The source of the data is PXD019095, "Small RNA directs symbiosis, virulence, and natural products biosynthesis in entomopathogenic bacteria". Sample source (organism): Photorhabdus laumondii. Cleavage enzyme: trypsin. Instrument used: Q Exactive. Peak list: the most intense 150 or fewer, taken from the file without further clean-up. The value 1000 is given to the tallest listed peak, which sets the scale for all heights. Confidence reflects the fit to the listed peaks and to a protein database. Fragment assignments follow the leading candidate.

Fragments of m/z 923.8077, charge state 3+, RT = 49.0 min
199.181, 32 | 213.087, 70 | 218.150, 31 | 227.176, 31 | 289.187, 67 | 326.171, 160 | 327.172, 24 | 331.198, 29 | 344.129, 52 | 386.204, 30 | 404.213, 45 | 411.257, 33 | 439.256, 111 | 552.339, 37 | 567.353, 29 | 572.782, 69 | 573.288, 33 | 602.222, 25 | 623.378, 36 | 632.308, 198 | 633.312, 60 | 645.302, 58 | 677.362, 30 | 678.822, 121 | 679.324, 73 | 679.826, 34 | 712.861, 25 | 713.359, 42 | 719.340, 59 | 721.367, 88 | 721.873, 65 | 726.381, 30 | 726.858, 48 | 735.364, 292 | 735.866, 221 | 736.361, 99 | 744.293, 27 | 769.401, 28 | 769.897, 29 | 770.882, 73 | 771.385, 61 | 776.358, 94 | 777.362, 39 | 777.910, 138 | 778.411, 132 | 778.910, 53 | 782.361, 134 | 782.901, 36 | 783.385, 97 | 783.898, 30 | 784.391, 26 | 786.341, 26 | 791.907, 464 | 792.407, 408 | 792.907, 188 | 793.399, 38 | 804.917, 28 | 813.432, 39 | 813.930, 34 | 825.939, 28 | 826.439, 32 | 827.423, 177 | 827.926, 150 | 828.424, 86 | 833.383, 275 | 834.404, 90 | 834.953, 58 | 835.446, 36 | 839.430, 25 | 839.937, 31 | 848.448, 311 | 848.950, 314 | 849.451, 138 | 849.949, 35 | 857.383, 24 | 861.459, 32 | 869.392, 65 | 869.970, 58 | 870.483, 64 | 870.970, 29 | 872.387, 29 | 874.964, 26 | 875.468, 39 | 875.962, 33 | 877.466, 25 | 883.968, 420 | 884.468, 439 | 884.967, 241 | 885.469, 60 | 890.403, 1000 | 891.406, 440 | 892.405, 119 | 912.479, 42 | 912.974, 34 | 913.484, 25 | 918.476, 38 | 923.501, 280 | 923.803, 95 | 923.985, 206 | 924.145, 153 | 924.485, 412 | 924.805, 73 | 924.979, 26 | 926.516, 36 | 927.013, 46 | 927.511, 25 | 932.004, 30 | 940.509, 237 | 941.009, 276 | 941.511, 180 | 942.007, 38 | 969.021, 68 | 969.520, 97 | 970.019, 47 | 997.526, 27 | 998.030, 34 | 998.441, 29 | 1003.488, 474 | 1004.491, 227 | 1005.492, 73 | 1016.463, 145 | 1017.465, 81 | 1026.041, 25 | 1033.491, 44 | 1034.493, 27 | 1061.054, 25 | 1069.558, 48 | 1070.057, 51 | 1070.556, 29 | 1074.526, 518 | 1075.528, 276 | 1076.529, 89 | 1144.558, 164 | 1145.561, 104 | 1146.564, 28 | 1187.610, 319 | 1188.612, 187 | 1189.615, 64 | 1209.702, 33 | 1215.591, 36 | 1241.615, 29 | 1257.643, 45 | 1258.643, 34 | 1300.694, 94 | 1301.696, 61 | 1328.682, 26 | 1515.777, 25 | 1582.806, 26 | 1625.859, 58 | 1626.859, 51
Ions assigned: 199.181 (II-CO internal), 213.087 (PD internal), 218.150 (y2), 227.176 (II internal), 289.187 (y3), 326.171 (PDI internal), 327.172 (PDI internal M+1), 344.129 (PMD internal), 386.204 (b4), 404.213 (y4), 439.256 (PDII internal), 552.339 (PDIII internal), 572.782 (b10²⁺), 573.288 (b10²⁺ M+1), 623.378 (PDIIIA internal), 632.308 (y6), 633.312 (y6 M+1), 645.302 (b6), 678.822 (b12²⁺), 679.324 (b12²⁺ M+1), 679.826 (b12²⁺ M+2), 719.340 (y7), 726.858 (b13-NH3²⁺), 735.364 (b13²⁺), 735.866 (b13²⁺ M+1), 736.361 (b13²⁺ M+2), 776.358 (y8), 777.362 (y8 M+1), 782.361 (b7), 782.901 (b14-H2O²⁺), 791.907 (b14²⁺), 792.407 (b14²⁺ M+1), 792.907 (b14²⁺ M+2), 793.399 (b14²⁺ M+3), 804.917 (y17-NH3²⁺), 813.432 (y17²⁺), 813.930 (y17²⁺ M+1), 833.383 (y9), 839.937 (b15-NH3²⁺), 848.448 (b15²⁺), 848.950 (b15²⁺ M+1), 849.451 (b15²⁺ M+2), 849.949 (b15²⁺ M+3), 869.392 (b8), 872.387 (y10-H2O), 874.964 (b16-H2O²⁺), 875.468 (b16-H2O²⁺ M+1), 875.962 (b16-H2O²⁺ M+2), 883.968 (b16²⁺), 884.468 (b16²⁺ M+1), 884.967 (b16²⁺ M+2), 885.469 (b16²⁺ M+3), 890.403 (y10), 891.406 (y10 M+1), 892.405 (y10 M+2), 923.803 (precursor³⁺), 924.145 (precursor³⁺ M+1), 924.485 (precursor³⁺ M+2), 924.805 (precursor³⁺ M+3), 932.004 (b17-NH3²⁺), 940.509 (b17²⁺), 941.009 (b17²⁺ M+1), 941.511 (b17²⁺ M+2), 942.007 (b17²⁺ M+3), 969.021 (b18²⁺), 969.520 (b18²⁺ M+1), 970.019 (b18²⁺ M+2), 997.526 (b19²⁺), 998.030 (b19²⁺ M+1), 1003.488 (y11), 1004.491 (y11 M+1), 1005.492 (y11 M+2), 1016.463 (b9), 1017.465 (b9 M+1), 1026.041 (b20²⁺), 1069.558 (b21²⁺), 1070.057 (b21²⁺ M+1), 1070.556 (b21²⁺ M+2), 1074.526 (y12), 1075.528 (y12 M+1), 1076.529 (y12 M+2), 1144.558 (b10), 1145.561 (b10 M+1), 1146.564 (b10 M+2), 1187.610 (y13), 1188.612 (y13 M+1), 1189.615 (y13 M+2), 1241.615 (b11), 1300.694 (y14), 1301.696 (y14 M+1), 1582.806 (b14), 1625.859 (y17), 1626.859 (y17 M+1)
Candidate sequences: {"KGAEQMHSFKPDIIIALGGGSPMDAAK": "confident, 99%"}
Modifications: none
Molecular formula: C121H197N33O37S2
Intensity explained: 80%
Bonds covered: 20 of 26
From protein: Aldehyde-alcohol dehydrogenase (adhE, A0A6L9JRQ6)
Residues: 527-553
Measured neutral mass: 2768.401 Da